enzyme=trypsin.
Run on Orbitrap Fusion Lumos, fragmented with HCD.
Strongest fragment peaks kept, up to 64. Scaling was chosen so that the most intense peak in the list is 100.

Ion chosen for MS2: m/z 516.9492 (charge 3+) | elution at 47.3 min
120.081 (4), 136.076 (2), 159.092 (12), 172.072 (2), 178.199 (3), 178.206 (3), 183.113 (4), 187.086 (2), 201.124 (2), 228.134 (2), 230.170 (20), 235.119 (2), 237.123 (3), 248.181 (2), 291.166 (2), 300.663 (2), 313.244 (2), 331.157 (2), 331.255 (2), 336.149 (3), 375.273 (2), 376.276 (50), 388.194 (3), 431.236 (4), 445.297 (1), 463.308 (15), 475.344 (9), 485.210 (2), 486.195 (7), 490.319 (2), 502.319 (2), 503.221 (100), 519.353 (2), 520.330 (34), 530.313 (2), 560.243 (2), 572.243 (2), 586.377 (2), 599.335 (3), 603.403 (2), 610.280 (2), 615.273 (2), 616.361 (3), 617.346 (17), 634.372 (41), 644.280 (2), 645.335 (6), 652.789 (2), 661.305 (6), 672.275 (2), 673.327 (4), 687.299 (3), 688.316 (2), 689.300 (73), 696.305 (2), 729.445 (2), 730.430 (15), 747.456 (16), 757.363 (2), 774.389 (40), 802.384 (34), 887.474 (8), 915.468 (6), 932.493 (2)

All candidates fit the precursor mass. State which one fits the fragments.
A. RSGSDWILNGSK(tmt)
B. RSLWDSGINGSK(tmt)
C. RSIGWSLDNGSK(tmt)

Option A: RSGSDWILNGSK(tmt). Per candidate, the matched b and y ions number 10 for A, 7 for B and 6 for C.

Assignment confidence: 0.99
Peak labels:
imm. W: 159.092
internal NG: 172.072
internal LN: 228.134
cleaved tag: 230.170
b(6)-H2O++: 336.149
y(1): 376.276
b(4): 388.194
y(2)-H2O: 445.297
y(2): 463.308
b(5)-H2O: 485.210
b(5)-NH3: 486.195
y(3)-H2O: 502.319
b(5): 503.221
y(3): 520.330
y(4)-H2O: 616.361
y(4)-NH3: 617.346
y(4): 634.372
a(6): 661.305
b(6)-NH3: 672.275
b(6): 689.300
y(5)-H2O: 729.445
y(5)-NH3: 730.430
y(5): 747.456
a(7): 774.389
b(7): 802.384
a(8): 887.474
b(8): 915.468